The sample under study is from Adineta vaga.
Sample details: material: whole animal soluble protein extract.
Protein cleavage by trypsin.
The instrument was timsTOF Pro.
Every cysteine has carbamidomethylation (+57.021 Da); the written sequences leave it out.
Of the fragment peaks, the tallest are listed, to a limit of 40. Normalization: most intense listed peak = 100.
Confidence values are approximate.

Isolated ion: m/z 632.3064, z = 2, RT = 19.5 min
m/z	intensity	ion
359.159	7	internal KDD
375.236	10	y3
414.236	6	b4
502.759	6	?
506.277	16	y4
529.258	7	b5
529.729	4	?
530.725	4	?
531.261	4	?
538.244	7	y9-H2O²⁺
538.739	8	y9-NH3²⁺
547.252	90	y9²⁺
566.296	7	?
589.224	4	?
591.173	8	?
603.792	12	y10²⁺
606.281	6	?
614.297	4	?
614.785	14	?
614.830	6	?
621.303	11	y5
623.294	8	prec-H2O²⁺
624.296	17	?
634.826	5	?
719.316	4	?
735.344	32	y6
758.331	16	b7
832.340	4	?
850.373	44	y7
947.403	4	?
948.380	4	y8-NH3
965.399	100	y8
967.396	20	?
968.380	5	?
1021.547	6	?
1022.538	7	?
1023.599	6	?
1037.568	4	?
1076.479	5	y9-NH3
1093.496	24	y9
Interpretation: GIKDDNN[+0.9840]MISR
Match confidence: 0.98
Modified residues: deamidation on N7; Theoretical neutral mass: 1262.5925 Da; Mass error: +4.5 ppm; Share of listed intensity explained: 73%; Bonds covered: 8 of 10; Measured neutral mass: 1262.598 Da; Order taken from the database: I9-R11